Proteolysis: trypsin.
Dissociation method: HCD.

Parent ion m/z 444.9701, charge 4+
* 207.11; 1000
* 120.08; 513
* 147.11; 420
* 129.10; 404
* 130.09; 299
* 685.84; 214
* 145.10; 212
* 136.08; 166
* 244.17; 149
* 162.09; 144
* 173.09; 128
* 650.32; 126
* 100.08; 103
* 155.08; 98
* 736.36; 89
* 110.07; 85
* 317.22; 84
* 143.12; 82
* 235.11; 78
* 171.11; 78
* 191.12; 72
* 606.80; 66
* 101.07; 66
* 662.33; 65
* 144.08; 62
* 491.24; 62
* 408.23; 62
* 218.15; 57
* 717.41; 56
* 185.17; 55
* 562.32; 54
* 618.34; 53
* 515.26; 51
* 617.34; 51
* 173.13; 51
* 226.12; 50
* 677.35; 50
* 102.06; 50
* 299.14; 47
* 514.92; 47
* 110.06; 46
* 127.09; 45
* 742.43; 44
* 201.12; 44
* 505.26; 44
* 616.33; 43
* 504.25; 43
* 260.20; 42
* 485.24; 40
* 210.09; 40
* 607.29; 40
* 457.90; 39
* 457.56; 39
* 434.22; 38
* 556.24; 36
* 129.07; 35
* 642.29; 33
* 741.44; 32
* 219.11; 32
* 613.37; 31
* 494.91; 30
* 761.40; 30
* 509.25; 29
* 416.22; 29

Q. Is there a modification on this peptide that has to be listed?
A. No.

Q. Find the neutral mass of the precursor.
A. Take the m/z, subtract 1.00728, multiply what remains by 4, and you get 1775.851 Da.

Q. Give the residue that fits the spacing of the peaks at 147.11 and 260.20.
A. The gap comes to 113.09. The residue that fits is leucine or isoleucine (L/I), residue mass 113.08.

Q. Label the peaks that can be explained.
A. y1 +K 147.11; y2 +L 260.20; y3 +G 317.22; y10^2 606.80; y11^2 +S 650.32; y12^2 +A 685.84; y12^3 457.56; y13^2 +T 736.36; y13^3 491.24; y14^3 +A 514.92; b2 +SF 235.11; y1-18 129.10; y1-17 130.09; a2 207.11; int. GL-28 143.12; int. AT-28 145.10; int. AT-18 155.08; int. GL 171.11; int. AT 173.09; int. FA-28 191.12; int. FA 219.11; Imm-E 102.06; Imm-H 110.07; Imm-F 120.08; y12^3 13C 457.90; y14^3 13C 515.26

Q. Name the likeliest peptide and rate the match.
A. SFATASHRNTEEEGLK
Conf.: 0.99